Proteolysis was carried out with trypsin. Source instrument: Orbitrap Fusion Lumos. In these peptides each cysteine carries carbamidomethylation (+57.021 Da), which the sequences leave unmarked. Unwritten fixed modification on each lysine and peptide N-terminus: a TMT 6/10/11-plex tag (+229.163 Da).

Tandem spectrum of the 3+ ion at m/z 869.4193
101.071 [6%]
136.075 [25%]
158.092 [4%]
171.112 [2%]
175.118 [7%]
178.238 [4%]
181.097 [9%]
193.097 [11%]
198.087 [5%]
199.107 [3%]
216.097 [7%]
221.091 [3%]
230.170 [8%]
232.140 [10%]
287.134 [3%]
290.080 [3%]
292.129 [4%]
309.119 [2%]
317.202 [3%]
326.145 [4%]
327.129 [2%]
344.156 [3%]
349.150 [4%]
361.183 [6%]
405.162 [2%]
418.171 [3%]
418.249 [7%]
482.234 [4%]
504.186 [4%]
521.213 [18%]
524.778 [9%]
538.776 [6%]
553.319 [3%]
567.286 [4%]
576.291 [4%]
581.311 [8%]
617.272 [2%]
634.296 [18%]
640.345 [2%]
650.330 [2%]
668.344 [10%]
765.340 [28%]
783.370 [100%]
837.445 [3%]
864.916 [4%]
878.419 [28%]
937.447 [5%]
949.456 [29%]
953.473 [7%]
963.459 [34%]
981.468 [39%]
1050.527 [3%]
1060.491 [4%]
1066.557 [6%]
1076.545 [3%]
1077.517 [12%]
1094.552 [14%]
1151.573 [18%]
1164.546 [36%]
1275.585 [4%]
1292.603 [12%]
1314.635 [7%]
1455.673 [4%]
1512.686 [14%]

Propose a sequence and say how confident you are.
#1 STYSDPTIGYQSQALMLCEGR 99%

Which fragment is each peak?
101.071 imm. Q; 136.075 imm. Y; 158.092 y1-NH3; 171.112 int(IG); 175.118 y1; 181.097 y3++; 193.097 int(GY-CO); 198.087 int(QS-H2O); 199.107 int(PT); 216.097 int(QS); 221.091 int(GY); 230.170 whole tag; 232.140 y2; 287.134 int(SQA); 290.080 int(CE); 292.129 int(YQ); 317.202 b1; 344.156 y3-NH3; 349.150 int(GYQ); 361.183 y3; 405.162 int(MLC); 418.249 b2; 504.186 y4-NH3; 521.213 y4; 553.319 a3; 581.311 b3; 617.272 y5-NH3; 634.296 y5; 640.345 a4; 650.330 b4-H2O; 668.344 b4; 765.340 y6; 783.370 b5; 878.419 y7; 949.456 y8; 953.473 a7; 963.459 b7-H2O; 981.468 b7; 1060.491 y9-NH3; 1066.557 a8; 1076.545 b8-H2O; 1077.517 y9; 1094.552 b8; 1151.573 b9; 1164.546 y10; 1275.585 y11-NH3; 1292.603 y11; 1314.635 b10; 1455.673 y12; 1512.686 y13

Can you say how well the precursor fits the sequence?
Against the calculated m/z of 869.4191, the error is +0.2 ppm.